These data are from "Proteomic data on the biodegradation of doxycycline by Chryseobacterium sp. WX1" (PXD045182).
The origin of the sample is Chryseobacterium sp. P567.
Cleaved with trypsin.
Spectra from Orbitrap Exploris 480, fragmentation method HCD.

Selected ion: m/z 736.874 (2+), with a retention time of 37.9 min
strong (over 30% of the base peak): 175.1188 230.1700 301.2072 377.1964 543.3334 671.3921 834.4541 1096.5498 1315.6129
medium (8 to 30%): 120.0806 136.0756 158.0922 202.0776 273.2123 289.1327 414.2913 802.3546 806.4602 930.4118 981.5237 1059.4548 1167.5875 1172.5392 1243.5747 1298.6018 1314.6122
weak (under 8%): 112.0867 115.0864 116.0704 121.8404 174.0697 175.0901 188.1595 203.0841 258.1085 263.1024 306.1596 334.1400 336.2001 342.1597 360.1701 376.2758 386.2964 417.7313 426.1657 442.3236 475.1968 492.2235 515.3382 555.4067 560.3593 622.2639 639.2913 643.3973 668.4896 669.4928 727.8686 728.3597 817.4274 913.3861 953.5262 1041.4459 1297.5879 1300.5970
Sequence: [+229.1629]-ALEQYFDAMR
Confidence in the match: 0.99
Modified residues: a TMT 6/10/11-plex tag on the N-terminus
Chemical formula: C63[13C]4H102N15[15N]O19S
Calculated monoisotopic mass: 1471.7332 Da
Matched intensity: 80%
Bonds covered: 9 of 9
Precursor neutral mass: 1471.733 Da
Residues whose order the peaks leave open: none
Ion assignments: 112.0867 -> imm R-NH3, 120.0806 -> imm F, 136.0756 -> imm Y, 158.0922 -> y1-NH3, 175.0901 -> internal-AM-CO, 175.1188 -> y1, 203.0841 -> internal-AM, 230.1700 -> cleaved tag, 258.1085 -> internal-EQ, 263.1024 -> internal-FD, 273.2123 -> a1, 289.1327 -> y2-NH3, 301.2072 -> b1, 306.1596 -> y2, 334.1400 -> internal-FDA, 360.1701 -> y3-NH3, 377.1964 -> y3, 386.2964 -> a2, 414.2913 -> b2, 426.1657 -> internal-YFD, 475.1968 -> y4-NH3, 492.2235 -> y4, 515.3382 -> a3, 543.3334 -> b3, 622.2639 -> y5-NH3, 639.2913 -> y5, 643.3973 -> a4, 671.3921 -> b4, 727.8686 -> p-H2O 2+, 728.3597 -> p-NH3 2+, 802.3546 -> y6, 806.4602 -> a5, 817.4274 -> b5-NH3, 834.4541 -> b5, 913.3861 -> y7-NH3, 930.4118 -> y7, 953.5262 -> a6, 981.5237 -> b6, 1041.4459 -> y8-H2O, 1059.4548 -> y8, 1096.5498 -> b7, 1167.5875 -> b8, 1172.5392 -> y9